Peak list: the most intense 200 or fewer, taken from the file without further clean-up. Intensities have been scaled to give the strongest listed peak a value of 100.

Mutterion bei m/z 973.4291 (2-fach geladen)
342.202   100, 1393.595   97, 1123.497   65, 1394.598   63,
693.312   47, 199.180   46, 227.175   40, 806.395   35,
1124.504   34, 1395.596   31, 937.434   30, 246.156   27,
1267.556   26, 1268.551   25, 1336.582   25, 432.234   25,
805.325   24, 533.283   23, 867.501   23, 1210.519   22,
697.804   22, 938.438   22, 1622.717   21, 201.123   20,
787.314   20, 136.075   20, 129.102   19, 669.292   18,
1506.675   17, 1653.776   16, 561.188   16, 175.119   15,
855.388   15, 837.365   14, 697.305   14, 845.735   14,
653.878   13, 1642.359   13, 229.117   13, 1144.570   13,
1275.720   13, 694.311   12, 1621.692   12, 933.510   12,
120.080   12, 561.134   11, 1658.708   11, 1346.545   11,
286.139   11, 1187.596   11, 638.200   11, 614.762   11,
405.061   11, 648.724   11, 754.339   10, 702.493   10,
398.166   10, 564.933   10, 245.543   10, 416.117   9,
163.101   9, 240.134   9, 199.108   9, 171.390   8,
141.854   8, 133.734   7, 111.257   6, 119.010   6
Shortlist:
1. ILDLGS(ph)GSGEMLC(cam)TWAR, 99%
Formula: C79H129N22O29PS2
Error: -2.0 ppm
Matched intensity: 65%
Matched peaks: 175.119 [y1], 246.156 [y2], 432.234 [y3], 533.283 [y4], 693.312 [y5], 806.395 [y6], 937.434 [y7], 1123.497 [y9], 1267.556 [y11], 227.175 [b2], 342.202 [b3], 1336.582 [y12-H3PO4], 1393.595 [y13-H3PO4], 697.305 [y13-H3PO4^2+], 1506.675 [y14-H3PO4], 1621.692 [y15-H3PO4], 199.180 [a2], 201.123 [internal LD-CO], 229.117 [internal LD], 286.139 [internal DLG], 694.311 [y5 iso1], 697.804 [y13-H3PO4^2+ iso1], 938.438 [y7 iso1], 1124.504 [y9 iso1], 1268.551 [y11 iso1], 1394.598 [y13-H3PO4 iso1], 1395.596 [y13-H3PO4 iso2], 1622.717 [y15-H3PO4 iso1]

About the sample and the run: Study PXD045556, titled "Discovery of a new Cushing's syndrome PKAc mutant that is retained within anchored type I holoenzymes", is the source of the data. The study covers Escherichia coli and Homo sapiens.